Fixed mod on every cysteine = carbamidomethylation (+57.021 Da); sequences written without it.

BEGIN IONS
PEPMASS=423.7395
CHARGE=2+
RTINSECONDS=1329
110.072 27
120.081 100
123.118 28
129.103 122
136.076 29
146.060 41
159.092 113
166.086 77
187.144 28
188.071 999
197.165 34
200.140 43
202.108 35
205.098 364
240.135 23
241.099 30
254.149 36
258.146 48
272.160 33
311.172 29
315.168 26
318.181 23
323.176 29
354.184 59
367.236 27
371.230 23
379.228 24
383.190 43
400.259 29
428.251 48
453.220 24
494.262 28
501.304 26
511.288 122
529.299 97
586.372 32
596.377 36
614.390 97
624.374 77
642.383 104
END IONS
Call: KEGLTLW, 0.50 / KEGLTIW, 0.50
The sequence fits with Ile and with Leu.
Marked peaks, assuming the first:
y1 +W 205.098
y2 +L 318.181
b2 +KE 258.146
b3 +G 315.168
b4 +L 428.251
b5 +T 529.299
b6 +L 642.383
b2-18 240.135
b5-18 511.288
b6-18 624.374
a4 400.259
a5 501.304
a6 614.390
int. GLT-18 254.149
int. GLT 272.160
Imm-W 159.092

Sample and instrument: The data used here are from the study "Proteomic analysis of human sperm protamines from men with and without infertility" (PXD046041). The biological source of the sample is Homo sapiens. Experimental condition: material: sperm; extract: acid-extracted protamines, gel bands of protamine 1 and 2. The peptides come from proteins digested with chymotrypsin. MS instrument: Orbitrap Fusion Lumos.